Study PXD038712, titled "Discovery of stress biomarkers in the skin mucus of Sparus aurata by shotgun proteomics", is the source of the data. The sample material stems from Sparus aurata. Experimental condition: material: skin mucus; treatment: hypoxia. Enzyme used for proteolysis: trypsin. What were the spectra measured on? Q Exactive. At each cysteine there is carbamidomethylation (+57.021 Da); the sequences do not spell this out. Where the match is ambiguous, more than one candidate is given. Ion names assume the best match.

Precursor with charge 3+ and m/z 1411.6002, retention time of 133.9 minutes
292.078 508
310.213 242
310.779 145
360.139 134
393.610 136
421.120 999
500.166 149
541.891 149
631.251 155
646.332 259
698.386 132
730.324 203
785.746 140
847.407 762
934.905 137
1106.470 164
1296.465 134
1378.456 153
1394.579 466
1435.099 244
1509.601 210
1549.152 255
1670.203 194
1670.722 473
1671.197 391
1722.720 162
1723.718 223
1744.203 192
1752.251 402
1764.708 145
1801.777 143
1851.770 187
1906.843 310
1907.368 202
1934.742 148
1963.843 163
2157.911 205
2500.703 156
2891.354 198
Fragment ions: y5 (646.332) | y8 +SGG (847.407) | y13 (1394.579) | y14 +D (1509.601) | y17 +GGV (1722.720) | y19 +LQ (1963.843) | y21 +GH (2157.911) | y27++ (1435.099) | y29++ +LD (1549.152) | y32++ +GSV (1670.722) | y33++ +Y (1752.251) | y34++ +V (1801.777) | y36++ +PI (1906.843) | b2 +CM (292.078) | b3 +E (421.120) | b5 +PI (631.251) | b6 +V (730.324) | y22-NH3++ (1106.470) | b4-H2O (500.166) | int. PIV (310.213) | y17 M+1 (1723.718)
Proposed peptides:
* CMEPIVYGSVLDN[+0.9840]SMFCAGHLQGGVDSCQGDSGGPLTCR, 55%
* CMEPIVYGSVLDNSMFCAGHLQ[+0.9840]GGVDSCQGDSGGPLTCR, 25%
The doubt is over which residue is modified.